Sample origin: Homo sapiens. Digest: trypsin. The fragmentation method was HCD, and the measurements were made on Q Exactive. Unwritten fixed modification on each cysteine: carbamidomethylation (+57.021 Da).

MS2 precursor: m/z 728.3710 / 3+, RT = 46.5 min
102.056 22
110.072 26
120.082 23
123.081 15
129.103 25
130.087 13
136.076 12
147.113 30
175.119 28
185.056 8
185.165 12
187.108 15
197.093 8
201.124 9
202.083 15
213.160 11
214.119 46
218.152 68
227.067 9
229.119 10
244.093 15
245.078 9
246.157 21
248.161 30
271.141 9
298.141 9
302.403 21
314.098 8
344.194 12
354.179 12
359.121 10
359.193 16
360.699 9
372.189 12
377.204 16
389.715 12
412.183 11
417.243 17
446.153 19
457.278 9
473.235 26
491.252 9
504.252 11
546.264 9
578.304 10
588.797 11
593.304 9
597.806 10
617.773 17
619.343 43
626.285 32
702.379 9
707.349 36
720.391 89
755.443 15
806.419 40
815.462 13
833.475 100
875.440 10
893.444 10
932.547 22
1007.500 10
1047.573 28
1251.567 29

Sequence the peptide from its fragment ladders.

Precursor record: m/z 728.3710 | charge 3+ | neutral mass 2182.091 Da.

y-ion ladder, read starting at the C-terminus, from H2O plus a proton (19.018):
y1 147.113: +128.095 = K
y2 248.161: +101.048 = T
y3 377.204: +129.043 = E
y ion 619.343: +242.139 = a gap that could be E + L/I, or K + N
y ion 720.391: +101.048 = T
y ion 833.475: +113.084 = L/I
y ion 932.547: +99.072 = V
y ion 1047.573: +115.026 = D
Interval from the last y ion to the full peptide (MH+): 1135.53 = a gap of unknown composition

From a start of one proton (1.007), the b ions read from the N-terminal end:
b2 214.119: +213.112 = a gap that could be G + R, or N + V
b ion 578.304: +364.185 = a gap of unknown composition
b ion 707.349: +129.045 = E
b ion 806.419: +99.070 = V
b ion 893.444: +87.025 = S
b ion 1007.500: +114.056 = N
b ion 1251.567: +244.067 = a gap that could be D + E

From b 1007.500, y 1047.573 and the neutral mass: 129.03 = E

These steps get as far as [213.112][364.185]EVSNEDVLT[242.139]ETK, leaving the gaps open. Mass does not tell L from I, so L stands for either.

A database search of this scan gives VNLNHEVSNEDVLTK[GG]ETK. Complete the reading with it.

213.112: VN, 213.111 by calculation
364.185: LNH, 364.186 by calculation
242.139: K[GG], 242.138 by calculation
Calculated mass 2182.087 Da; observed 2182.091 Da.

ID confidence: 99%
What each peak is:
immonium E 102.056
immonium H 110.072
y1-18 129.103
y1-17 130.087
y1 147.113
int(VL-28) 185.165
int(VS) 187.108
b2-17 197.093
int(EV-28) 201.124
int(SN) 202.083
int(VL) 213.160
b2 214.119
int(ED-18) 227.067
int(EV) 229.119
int(NE) 244.093
int(ED) 245.078
y2 248.161
int(TK[GG]) 344.194
b6(2+) 354.179
int(NED) 359.121
y3-18 359.193
y5(2+) 360.699
int(K[GG]E) 372.189
y3 377.204
y6(2+) 417.243
int(SNED) 446.153
int(LTK[GG]) 457.278
int(TK[GG]E) 473.235
b9(2+) 504.252
b5 578.304
b11-17(2+) 617.773
y4 619.343
b11(2+) 626.285
y5-18 702.379
b6 707.349
y5 720.391
b7 806.419
y6-18 815.462
y6 833.475
b8-18 875.440
b8 893.444
y7 932.547
b9 1007.500
y8 1047.573
b11 1251.567